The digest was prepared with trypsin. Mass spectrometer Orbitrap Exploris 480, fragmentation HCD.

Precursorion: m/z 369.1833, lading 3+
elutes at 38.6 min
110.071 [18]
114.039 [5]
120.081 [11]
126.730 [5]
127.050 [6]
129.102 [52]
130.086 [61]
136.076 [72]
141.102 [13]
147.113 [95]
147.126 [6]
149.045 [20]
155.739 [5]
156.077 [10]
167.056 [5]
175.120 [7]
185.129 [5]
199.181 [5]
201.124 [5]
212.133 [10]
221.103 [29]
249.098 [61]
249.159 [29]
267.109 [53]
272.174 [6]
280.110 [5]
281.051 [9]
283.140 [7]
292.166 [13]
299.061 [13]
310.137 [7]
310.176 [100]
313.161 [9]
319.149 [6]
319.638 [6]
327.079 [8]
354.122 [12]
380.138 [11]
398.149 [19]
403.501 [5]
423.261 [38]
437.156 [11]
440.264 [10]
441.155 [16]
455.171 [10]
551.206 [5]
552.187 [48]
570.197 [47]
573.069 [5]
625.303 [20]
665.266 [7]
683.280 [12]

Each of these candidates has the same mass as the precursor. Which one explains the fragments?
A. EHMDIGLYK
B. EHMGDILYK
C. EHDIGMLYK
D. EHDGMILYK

B: EHMGDILYK. Matched b and y ions per candidate: 7 for A, 9 for B, 6 for C and 7 for D.

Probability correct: 99%
Ions assigned: 310.176 is y2+; 147.113 is y1+; 136.076 is immonium Y; 130.086 is y1-NH3+; 249.098 is b2-H2O+; 267.109 is b2+; 129.102 is y1-H2O+; 552.187 is b5-H2O+; 570.197 is b5+; 423.261 is y3+; 398.149 is b3+; 110.071 is immonium H; 441.155 is internal HMGD; 292.166 is y2-H2O+; 683.280 is b6+; 437.156 is b4-H2O+; 380.138 is b3-H2O+; 455.171 is b4+; 212.133 is y3++; 665.266 is b6-H2O+